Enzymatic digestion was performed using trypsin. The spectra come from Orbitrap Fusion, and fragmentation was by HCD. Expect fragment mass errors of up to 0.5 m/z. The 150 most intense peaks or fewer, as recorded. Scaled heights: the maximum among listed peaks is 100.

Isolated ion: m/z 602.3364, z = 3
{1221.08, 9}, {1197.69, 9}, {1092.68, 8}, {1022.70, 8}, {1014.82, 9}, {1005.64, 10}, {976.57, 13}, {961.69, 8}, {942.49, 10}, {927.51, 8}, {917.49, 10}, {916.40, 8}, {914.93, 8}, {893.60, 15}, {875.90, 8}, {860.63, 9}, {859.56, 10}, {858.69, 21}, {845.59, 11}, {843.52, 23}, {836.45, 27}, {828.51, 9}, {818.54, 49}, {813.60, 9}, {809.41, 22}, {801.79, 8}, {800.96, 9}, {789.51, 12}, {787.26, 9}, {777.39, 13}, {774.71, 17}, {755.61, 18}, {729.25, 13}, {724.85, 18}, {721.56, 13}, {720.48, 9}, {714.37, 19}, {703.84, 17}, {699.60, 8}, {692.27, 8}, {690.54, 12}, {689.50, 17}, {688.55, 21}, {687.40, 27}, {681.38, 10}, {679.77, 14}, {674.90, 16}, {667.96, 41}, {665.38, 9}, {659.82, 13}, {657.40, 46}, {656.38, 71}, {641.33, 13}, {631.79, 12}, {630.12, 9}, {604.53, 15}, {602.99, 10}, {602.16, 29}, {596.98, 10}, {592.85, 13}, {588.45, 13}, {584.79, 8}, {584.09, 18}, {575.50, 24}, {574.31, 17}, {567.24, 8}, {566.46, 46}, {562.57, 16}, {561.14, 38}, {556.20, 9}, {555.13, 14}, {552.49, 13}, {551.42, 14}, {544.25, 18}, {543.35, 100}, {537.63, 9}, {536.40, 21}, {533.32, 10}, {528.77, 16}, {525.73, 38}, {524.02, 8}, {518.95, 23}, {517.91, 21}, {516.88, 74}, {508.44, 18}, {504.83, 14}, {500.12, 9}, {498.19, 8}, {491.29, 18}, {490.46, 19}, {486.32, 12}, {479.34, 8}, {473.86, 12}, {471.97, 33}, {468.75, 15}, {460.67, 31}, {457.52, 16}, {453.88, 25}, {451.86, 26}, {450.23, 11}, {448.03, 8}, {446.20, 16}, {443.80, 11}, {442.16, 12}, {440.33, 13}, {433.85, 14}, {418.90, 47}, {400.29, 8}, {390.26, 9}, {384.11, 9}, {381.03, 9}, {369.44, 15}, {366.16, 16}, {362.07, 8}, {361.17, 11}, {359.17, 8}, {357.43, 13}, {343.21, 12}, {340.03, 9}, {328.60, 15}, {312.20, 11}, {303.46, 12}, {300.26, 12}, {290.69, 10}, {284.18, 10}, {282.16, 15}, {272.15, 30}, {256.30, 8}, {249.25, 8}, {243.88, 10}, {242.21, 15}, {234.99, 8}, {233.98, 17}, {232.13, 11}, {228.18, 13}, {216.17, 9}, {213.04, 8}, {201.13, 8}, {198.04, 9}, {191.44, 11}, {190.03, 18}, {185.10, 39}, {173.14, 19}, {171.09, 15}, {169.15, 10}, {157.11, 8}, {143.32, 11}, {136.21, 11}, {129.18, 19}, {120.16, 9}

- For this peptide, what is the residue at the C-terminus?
  It is arginine (R).

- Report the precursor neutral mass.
  Result 1803.987 Da; calc: (m/z − 1.00728) × 3.

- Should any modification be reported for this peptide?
  No, none to report.

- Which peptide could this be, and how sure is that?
  GGKIDHLDITVLAEAPR
Confidence: fairly high
Competing matches: none

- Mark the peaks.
    157.11 y1-H2O
  272.15 y2
  343.21 y3
  418.90 b8 2+
  516.88 b10-H2O 2+
  525.73 b10 2+
  543.35 y5
  544.25 y5 M+1
  566.46 b11-H2O 2+
  575.50 b11 2+
  656.38 y6
  667.96 y12 2+
  836.45 b8
  1197.69 y11

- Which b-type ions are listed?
  b8, b10 and b11.